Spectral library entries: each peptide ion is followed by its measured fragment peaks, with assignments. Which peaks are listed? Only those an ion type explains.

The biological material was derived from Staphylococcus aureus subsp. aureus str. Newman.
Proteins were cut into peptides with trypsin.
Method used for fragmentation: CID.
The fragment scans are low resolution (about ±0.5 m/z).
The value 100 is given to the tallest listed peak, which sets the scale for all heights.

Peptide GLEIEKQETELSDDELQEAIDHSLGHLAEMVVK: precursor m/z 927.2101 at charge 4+
(676.38,11) y_6+
(810.70,26) y_15++
(875.25,31) y_16++
(995.82,38) y_18++
(1096.43,9) y_10+
(1117.96,26) y_20++
(1136.49,23) y_30+++ or b_20++
(1157.70,25) b_10+
(1158.74,9) b_10+ 13C
(1175.34,49) y_21++
(1218.91,100) y_22++
(1270.80,10) b_11+
(1275.39,28) y_23++
Estimated confidence: 99%

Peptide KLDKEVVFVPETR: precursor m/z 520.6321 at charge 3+
(251.59,15) y_4++
(276.11,8) y_2+
(301.22,5) y_5++
(406.89,13) b_7++
(480.37,25) b_8++
(502.28,100) y_4+
(503.25,13) y_4+ 13C
(601.34,9) y_5+
(643.00,14) b_11++
(713.52,7) b_6+
(714.48,4) b_6+ 13C
(716.37,8) y_12++
(748.45,21) y_6+
(749.46,6) y_6+ 13C
(812.49,16) b_7+
(813.51,5) b_7+ 13C
(959.65,8) b_8+
(1058.74,5) b_9+
Estimated confidence: 99%

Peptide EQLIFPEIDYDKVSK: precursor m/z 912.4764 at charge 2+
(353.16,17) b_3-H2O+
(371.24,5) b_3+
(461.51,4) y_4+
(466.29,12) b_4-H2O+
(597.57,8) y_10++
(603.43,3) a_5+
(613.43,5) b_5-H2O+
(631.42,7) b_5+
(671.09,17) y_11++
(727.47,4) y_12++
(739.45,7) y_6+
(783.93,9) y_13++
(854.67,7) y_7+
(855.60,4) y_7+ 13C
(903.56,11) prec-H2O++
(967.68,5) y_8+
(1175.74,4) y_10-H2O+
(1193.73,100) y_10+
(1194.71,50) y_10+ 13C
(1340.79,60) y_11+
(1341.79,36) y_11+ 13C
(1363.85,3) b_11+
(1453.87,8) y_12+
(1454.85,5) y_12+ 13C
Estimated confidence: 99%

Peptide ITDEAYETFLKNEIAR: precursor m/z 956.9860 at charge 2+
(602.40,50) y_5+
(603.42,13) y_5+ 13C
(692.68,22) y_11++
(728.26,43) y_12++
(730.49,66) y_6+
(792.65,77) y_13++
(843.59,54) y_7+
(844.59,15) y_7+ 13C
(850.33,48) y_14++
(891.68,24) y_15-H2O++
(900.76,56) y_15++
(948.29,40) prec-H2O++
(990.70,51) y_8+
(991.77,33) y_8+ 13C
(1091.73,100) y_9+
(1092.76,44) y_9+ 13C
(1220.87,78) y_10+
(1221.89,40) y_10+ 13C
(1383.90,64) y_11+
(1385.05,31) y_11+ 13C
(1454.84,17) y_12+
(1554.90,14) b_13+
(1699.11,16) y_14+
Estimated confidence: 99%